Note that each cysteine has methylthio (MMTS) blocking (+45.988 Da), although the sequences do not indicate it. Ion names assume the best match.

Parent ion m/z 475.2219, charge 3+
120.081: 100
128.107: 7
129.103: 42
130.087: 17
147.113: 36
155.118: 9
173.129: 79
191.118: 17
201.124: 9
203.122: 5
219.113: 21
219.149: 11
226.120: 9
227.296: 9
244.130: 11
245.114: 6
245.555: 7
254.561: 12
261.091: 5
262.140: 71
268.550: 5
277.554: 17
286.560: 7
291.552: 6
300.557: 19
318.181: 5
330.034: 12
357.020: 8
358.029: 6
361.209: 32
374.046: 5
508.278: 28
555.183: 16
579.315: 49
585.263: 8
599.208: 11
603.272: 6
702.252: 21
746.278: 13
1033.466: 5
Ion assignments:
147.113 → y1
262.140 → y2
361.209 → y3
508.278 → y4
579.315 → y5
201.124 → b2
599.208 → b5
746.278 → b6
129.103 → y1-H2O
130.087 → y1-NH3
244.130 → y2-H2O
245.114 → y2-NH3
603.272 → y10-H2O^2
173.129 → a2
191.118 → int. AF-CO
219.113 → int. AF
318.181 → int. FVA
120.081 → F immonium
Likeliest peptide: TVMENFVAFVDK with an aluminium ion in place of three protons (+23.958 Da) (unlocalised)
Estimated confidence: strong
Precursor neutral mass: 1422.644 Da

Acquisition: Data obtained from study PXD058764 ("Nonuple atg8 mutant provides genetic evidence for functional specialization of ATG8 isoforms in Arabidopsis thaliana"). The sample is from Arabidopsis thaliana. Conditions of this sample: strain: Col-0; material: seedlings, 7-day-old; extract: streptavidin pull-down of biotinylated proteins, on-bead trypsin digest. Protease for the digest: trypsin. MS/MS on Orbitrap Exploris 480, fragmentation by HCD.